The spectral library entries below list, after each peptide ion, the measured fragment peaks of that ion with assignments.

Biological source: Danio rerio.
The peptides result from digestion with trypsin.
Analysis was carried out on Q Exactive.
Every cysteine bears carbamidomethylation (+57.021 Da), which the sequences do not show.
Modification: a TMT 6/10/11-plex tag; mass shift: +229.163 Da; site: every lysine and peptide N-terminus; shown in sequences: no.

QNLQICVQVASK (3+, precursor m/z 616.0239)
pk 1280.97 0.33
pk 713.42 1.00 <b4>
pk 633.42 0.27 <y4>
pk 585.36 0.43 <b3>
pk 534.35 0.85 <y3>
pk 472.27 0.35 <b2>
pk 463.31 0.40 <y2>
pk 376.28 0.31 <y1>
pk 343.57 0.24
pk 301.21 0.41
pk 230.17 0.47 <whole tag>
Confidence in the match: 0.99

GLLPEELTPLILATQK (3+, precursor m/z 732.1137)
pk 1208.62 0.10
pk 1112.73 0.07 <y8>
pk 1094.58 0.13
pk 1082.63 0.22 <b8>
pk 1064.62 0.21 <b8-H2O>
pk 1038.61 0.06
pk 981.58 0.18 <b7>
pk 965.53 0.20
pk 902.59 0.07 <y6>
pk 868.50 0.75 <b6>
pk 866.46 0.59
pk 848.45 0.09
pk 840.50 0.12 <a6>
pk 838.47 0.06
pk 833.93 0.06
pk 803.46 0.09
pk 795.43 0.34
pk 789.50 0.34 <y5>
pk 777.42 0.26
pk 771.49 0.06 <y5-H2O>
pk 751.40 0.06
pk 739.46 0.39 <b5>
pk 711.46 0.07 <a5>
pk 694.38 0.28
pk 676.42 0.43 <y4>
pk 666.38 0.08
pk 658.41 0.08 <y4-H2O>
pk 605.38 0.45 <y3>
pk 563.34 0.29
pk 541.82 0.12
pk 513.36 1.00 <b3>
pk 512.36 0.06
pk 506.32 0.16
pk 504.34 0.29 <y2>
pk 487.31 0.07 <y2-NH3>
pk 485.37 0.14 <a3>
pk 434.75 0.07
pk 424.73 0.11
pk 400.28 0.40 <b2>
pk 393.23 0.22
pk 389.21 0.08
pk 376.28 0.39 <y1>
pk 372.28 0.12 <a2>
pk 365.24 0.05
pk 356.15 0.16 <PEE internal>
pk 324.23 0.13 <LLP internal>
pk 287.19 0.10 <b1>
pk 275.08 0.07
pk 233.13 0.05
pk 230.17 0.40 <whole tag>
pk 229.12 0.07
pk 227.10 0.09 <PE internal>
pk 226.08 0.07
pk 215.14 0.08 <LT internal>
pk 211.14 0.39 <LP internal>
pk 199.18 0.07
pk 199.11 0.06 <TP internal>
pk 183.15 0.41 <LP-CO internal>
pk 159.08 0.06
pk 133.04 0.18
pk 120.08 0.20
pk 120.07 0.07
pk 104.05 0.11
pk 102.06 0.12 <immonium E>
Confidence in the match: 0.99

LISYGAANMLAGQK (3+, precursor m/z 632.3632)
pk 1150.61 0.08 <b9>
pk 1106.63 0.03
pk 1045.59 0.04
pk 1019.57 0.54 <b8>
pk 991.58 0.08 <a8>
pk 974.55 0.03
pk 905.53 0.48 <b7>
pk 877.54 0.03 <a7>
pk 876.52 0.03 <y6>
pk 834.49 0.88 <b6>
pk 833.50 0.03
pk 806.50 0.15 <a6>
pk 763.45 1.00 <b5>
pk 762.45 0.03
pk 761.43 0.07
pk 745.48 0.15 <y5>
pk 721.37 0.04
pk 706.43 0.19 <b4>
pk 688.42 0.13 <b4-H2O>
pk 685.41 0.04
pk 678.44 0.03 <a4>
pk 615.37 0.04 <y4-NH3>
pk 575.81 0.09
pk 561.36 0.76 <y3>
pk 560.35 0.03
pk 556.36 0.02
pk 544.33 0.05 <y3-NH3>
pk 543.37 0.42 <b3>
pk 543.33 0.03
pk 525.36 0.17 <b3-H2O>
pk 504.34 0.17 <y2>
pk 487.31 0.07 <y2-NH3>
pk 473.33 0.03
pk 456.34 0.27 <b2>
pk 455.34 0.02
pk 382.23 0.04
pk 376.28 0.59 <y1>
pk 375.27 0.03
pk 359.21 0.04
pk 344.72 0.02
pk 343.25 0.31 <b1>
pk 330.27 0.02
pk 315.26 0.13 <a1>
pk 313.24 0.02
pk 269.12 0.03
pk 257.12 0.03 <AAN internal>
pk 246.09 0.07 <NM internal>
pk 230.17 0.80 <whole tag>
pk 229.17 0.02
pk 227.10 0.02
pk 218.10 0.03 <NM-CO internal>
pk 217.14 0.03
pk 188.16 0.04
pk 186.15 0.03
pk 186.09 0.17 <AN internal>
pk 175.16 0.02
pk 175.12 0.09
pk 173.15 0.04
pk 170.09 0.03
pk 136.08 0.23 <immonium Y>
pk 120.08 0.09
pk 110.07 0.03
pk 104.05 0.23 <immonium M>
pk 101.07 0.07 <immonium Q>
Confidence in the match: 0.99

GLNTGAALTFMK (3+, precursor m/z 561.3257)
pk 965.49 0.25
pk 814.46 0.43 <b7>
pk 743.42 0.37 <b6>
pk 672.39 0.36 <b5>
pk 514.32 0.27 <b3>
pk 507.32 0.78 <y2>
pk 501.02 0.73
pk 376.28 1.00 <y1>
pk 327.69 0.23 <y3++>
pk 230.17 0.38 <whole tag>
pk 188.16 0.22
pk 120.08 0.23 <immonium F>
Confidence in the match: 0.99